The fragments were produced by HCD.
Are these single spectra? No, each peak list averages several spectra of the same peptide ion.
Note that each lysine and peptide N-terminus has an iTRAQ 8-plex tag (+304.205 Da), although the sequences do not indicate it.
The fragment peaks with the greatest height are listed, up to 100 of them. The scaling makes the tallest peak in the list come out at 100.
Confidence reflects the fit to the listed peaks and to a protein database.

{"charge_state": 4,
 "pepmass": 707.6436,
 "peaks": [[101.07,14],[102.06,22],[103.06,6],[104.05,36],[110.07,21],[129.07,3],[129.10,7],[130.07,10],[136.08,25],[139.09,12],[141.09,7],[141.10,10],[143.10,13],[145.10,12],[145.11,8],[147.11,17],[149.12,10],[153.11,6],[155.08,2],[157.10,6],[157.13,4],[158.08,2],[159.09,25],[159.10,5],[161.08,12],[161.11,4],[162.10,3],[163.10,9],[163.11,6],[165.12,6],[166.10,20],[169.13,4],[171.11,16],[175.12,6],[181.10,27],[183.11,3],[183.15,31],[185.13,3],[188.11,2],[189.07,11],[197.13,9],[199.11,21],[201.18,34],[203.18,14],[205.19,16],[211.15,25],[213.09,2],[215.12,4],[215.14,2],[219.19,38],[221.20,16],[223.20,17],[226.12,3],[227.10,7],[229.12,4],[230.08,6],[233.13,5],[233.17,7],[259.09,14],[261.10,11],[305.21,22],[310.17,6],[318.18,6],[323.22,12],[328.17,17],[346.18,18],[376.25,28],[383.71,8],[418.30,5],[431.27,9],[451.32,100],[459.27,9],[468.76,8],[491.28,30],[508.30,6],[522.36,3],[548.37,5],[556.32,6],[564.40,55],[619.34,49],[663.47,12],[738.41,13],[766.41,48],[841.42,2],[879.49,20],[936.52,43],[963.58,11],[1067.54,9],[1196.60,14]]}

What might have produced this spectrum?
AN[Deamidated]QFLGMEPLPTFIANDVIK
Assignment confidence: firm

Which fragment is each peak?
101.07: Q immonium, 102.06: E immonium, 104.05: M immonium, 305.21: intact tag, 318.18: int FLG, 328.17: int PTF-H2O, 346.18: int PTF, 376.25: b1, 451.32: y1, 459.27: int LPTF, 491.28: b2, 556.32: int PLPTF, 564.40: y2, 619.34: b3, 663.47: y3, 738.41: a4, 766.41: b4, 879.49: b5, 936.52: b6, 963.58: y6, 1067.54: b7, 1196.60: b8

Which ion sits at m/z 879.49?
The signal at m/z 879.49 corresponds to b5, namely the first 5 residues (ANQFL), charge 1+.

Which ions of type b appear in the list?
b1, b2, b3, b4, b5, b6, b7 and b8.

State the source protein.
NADPH:quinone oxidoreductase MdaB (mdaB, P0AEY5), residues 154 to 173.

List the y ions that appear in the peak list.
y1, y2, y3 and y6.